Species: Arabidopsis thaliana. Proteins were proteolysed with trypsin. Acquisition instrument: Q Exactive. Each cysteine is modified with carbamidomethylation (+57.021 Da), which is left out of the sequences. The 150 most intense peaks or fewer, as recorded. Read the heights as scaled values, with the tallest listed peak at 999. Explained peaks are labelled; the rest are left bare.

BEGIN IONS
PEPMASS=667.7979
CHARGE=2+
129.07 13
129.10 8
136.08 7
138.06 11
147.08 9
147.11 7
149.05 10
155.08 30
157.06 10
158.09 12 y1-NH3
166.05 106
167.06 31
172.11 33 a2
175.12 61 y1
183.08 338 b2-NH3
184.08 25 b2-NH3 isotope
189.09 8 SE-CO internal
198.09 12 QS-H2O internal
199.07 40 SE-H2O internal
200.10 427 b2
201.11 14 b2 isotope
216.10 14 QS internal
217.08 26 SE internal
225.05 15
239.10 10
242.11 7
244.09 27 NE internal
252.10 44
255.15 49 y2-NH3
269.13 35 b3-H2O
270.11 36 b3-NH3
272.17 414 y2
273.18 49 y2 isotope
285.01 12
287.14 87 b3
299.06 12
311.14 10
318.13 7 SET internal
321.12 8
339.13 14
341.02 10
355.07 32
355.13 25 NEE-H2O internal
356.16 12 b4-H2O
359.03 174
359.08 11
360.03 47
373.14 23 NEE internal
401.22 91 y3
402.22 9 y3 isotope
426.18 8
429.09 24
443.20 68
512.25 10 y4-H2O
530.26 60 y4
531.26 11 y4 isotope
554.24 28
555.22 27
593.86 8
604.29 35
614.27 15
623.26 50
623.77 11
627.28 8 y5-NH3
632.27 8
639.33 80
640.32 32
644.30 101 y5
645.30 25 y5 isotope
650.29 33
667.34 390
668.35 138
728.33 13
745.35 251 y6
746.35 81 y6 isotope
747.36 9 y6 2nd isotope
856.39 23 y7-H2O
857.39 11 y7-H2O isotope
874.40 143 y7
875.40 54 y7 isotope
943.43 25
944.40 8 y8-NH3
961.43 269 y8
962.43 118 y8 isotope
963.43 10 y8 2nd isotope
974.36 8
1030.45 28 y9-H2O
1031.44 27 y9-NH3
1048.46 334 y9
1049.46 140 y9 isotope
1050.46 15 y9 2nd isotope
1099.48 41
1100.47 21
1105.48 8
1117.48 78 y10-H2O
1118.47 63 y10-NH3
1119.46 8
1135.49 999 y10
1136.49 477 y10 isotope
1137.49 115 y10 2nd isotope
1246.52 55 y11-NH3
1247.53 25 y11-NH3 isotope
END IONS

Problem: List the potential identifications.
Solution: AQSSSETNEEPR (almost certain)

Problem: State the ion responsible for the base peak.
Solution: Identity of m/z 1135.49: y10 - the last 10 residues (SSSETNEEPR), charge 1+.